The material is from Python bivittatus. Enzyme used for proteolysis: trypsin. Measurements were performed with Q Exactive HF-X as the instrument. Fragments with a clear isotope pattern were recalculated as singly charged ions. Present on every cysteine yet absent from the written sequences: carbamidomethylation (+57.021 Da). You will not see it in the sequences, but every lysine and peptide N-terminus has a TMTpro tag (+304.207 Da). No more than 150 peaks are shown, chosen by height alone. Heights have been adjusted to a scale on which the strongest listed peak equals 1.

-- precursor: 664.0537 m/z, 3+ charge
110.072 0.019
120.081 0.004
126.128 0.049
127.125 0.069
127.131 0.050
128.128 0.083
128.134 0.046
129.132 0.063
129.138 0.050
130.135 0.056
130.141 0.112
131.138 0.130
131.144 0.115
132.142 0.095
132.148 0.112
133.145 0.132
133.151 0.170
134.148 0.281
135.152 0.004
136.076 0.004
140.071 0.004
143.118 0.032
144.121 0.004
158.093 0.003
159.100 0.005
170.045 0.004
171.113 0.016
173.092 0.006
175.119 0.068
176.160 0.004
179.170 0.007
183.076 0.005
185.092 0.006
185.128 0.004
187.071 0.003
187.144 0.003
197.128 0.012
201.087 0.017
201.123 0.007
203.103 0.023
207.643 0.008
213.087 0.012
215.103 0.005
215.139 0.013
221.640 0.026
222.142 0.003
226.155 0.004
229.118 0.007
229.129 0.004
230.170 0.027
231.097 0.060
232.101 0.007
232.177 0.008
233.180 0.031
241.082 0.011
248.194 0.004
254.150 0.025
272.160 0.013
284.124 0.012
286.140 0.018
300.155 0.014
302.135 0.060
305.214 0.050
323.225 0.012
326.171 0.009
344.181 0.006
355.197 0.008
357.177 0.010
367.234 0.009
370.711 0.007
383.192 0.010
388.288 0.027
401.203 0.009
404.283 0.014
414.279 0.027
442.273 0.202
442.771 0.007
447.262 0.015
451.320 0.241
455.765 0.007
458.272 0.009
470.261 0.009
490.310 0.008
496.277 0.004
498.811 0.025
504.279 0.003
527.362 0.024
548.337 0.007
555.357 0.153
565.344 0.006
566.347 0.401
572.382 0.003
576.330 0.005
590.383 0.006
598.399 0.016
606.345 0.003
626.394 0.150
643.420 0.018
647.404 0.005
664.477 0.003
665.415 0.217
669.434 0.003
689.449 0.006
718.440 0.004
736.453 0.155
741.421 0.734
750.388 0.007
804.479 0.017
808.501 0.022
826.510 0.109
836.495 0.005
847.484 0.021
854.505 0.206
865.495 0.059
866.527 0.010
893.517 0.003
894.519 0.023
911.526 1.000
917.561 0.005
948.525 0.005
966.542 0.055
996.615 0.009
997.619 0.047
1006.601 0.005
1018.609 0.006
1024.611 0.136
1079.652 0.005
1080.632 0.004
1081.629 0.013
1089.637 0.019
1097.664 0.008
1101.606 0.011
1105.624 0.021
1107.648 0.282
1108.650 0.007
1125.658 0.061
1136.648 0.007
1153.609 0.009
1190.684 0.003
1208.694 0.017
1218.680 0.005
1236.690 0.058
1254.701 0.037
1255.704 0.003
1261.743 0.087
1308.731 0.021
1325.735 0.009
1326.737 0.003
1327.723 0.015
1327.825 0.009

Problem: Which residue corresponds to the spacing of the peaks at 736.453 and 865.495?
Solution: For a gap of 129.042, the match is glutamate (E), with residue mass 129.043.

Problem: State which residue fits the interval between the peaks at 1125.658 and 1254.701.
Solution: The observed gap, 129.043, agrees with the residue mass of glutamate (E), 129.043.

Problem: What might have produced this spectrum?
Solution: HLADLGLTEAVDK [firm, 99%]

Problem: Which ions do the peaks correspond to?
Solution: {"110.072": "imm. H", "126.128": "reporter ion", "127.125": "reporter ion", "127.131": "reporter ion", "128.128": "reporter ion", "128.134": "reporter ion", "129.132": "reporter ion", "129.138": "reporter ion", "130.135": "reporter ion", "130.141": "reporter ion", "131.138": "reporter ion", "131.144": "reporter ion", "132.142": "reporter ion", "132.148": "reporter ion", "133.145": "reporter ion", "133.151": "reporter ion", "134.148": "reporter ion", "135.152": "reporter ion", "143.118": "int(LG-CO)", "144.121": "int(LG-CO) isotope", "171.113": "int(LG)", "173.092": "int(EA-CO)", "183.076": "int(EA-H2O)", "185.128": "int(LA)", "187.071": "int(AD)", "187.144": "int(LT-CO)", "197.128": "int(LT-H2O)", "201.087": "int(EA)", "201.123": "int(DL-CO)", "203.103": "int(TE-CO)", "213.087": "int(TE-H2O)", "215.103": "int(VD)", "215.139": "int(LT)", "221.640": "b_1++", "222.142": "b_1++ isotope", "229.118": "int(DL)", "231.097": "int(TE)", "232.101": "int(TE) isotope", "254.150": "int(GLT-H2O)", "272.160": "int(GLT)", "284.124": "int(TEA-H2O)", "286.140": "int(DLG)", "300.155": "int(LAD)", "302.135": "int(TEA)", "305.214": "intact tag", "326.171": "int(LTE-H2O)", "344.181": "int(LTE)", "357.177": "int(ADLG)", "401.203": "int(GLTE)", "414.279": "a_1+", "442.273": "b_1+", "447.262": "b_6-H2O++", "451.320": "y_1+", "527.362": "a_2+", "548.337": "y_2-H2O+", "555.357": "b_2+", "566.347": "y_2+", "598.399": "a_3+", "626.394": "b_3+", "647.404": "y_3-H2O+", "718.440": "y_4-H2O+", "736.453": "y_4+", "741.421": "b_4+", "826.510": "a_5+", "836.495": "b_5-H2O+", "847.484": "y_5-H2O+", "854.505": "b_5+", "865.495": "y_5+", "893.517": "b_6-H2O+", "911.526": "b_6+", "948.525": "y_6-H2O+", "966.542": "y_6+", "996.615": "a_7+", "1006.601": "b_7-H2O+", "1024.611": "b_7+", "1097.664": "a_8+", "1107.648": "b_8-H2O+", "1108.650": "b_8-H2O+ isotope", "1125.658": "b_8+", "1136.648": "y_8+", "1236.690": "b_9-H2O+", "1254.701": "b_9+", "1255.704": "b_9+ isotope", "1325.735": "b_10+", "1326.737": "b_10+ isotope"}

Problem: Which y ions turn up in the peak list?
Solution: y1, y2, y4, y5, y6 and y8.

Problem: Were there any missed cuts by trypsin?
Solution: No.